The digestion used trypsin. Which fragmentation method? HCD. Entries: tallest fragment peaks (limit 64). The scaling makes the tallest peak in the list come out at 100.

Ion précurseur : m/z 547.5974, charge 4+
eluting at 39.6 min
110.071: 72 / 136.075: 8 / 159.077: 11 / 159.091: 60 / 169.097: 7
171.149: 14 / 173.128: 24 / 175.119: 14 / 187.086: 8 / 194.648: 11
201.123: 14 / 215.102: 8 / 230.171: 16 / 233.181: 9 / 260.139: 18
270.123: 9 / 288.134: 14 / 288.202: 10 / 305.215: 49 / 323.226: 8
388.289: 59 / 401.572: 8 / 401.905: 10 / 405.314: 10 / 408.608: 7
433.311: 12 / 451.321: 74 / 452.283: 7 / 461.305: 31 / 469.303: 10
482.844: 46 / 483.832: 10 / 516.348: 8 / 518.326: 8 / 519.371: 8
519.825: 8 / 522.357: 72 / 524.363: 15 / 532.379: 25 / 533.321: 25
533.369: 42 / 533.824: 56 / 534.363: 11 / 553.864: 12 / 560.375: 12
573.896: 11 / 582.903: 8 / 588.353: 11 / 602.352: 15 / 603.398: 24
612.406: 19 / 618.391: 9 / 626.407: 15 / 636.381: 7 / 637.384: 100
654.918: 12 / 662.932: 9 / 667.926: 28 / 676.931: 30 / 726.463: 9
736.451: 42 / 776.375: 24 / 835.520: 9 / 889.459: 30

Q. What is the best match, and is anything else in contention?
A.
* VK[TMTpro]K[TMTpro]TWTVVDAK[TMTpro] (0.98)

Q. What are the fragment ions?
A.
159.091,Imm-W
173.128,internal TV-CO
201.123,internal TV
215.102,internal VD
260.139,internal TW-CO
270.123,internal TW-H2O
288.134,internal TW
305.215,whole tag
433.311,y1-H2O
451.321,y1
482.844,b3²⁺
522.357,y2
524.363,b4-H2O²⁺
532.379,b2
533.369,b4²⁺
626.407,b5²⁺
637.384,y3
667.926,b6-H2O²⁺
676.931,b6²⁺
726.463,b7²⁺
736.451,y4
835.520,y5

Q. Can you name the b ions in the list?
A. b2, b3, b4, b5, b6 and b7.

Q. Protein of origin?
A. X-ray repair cross-complementing protein 5 (XRCC5, P13010), residues 272 to 282.

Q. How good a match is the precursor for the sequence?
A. The theoretical value, m/z 547.5975, yields a relative error of -0.2 ppm.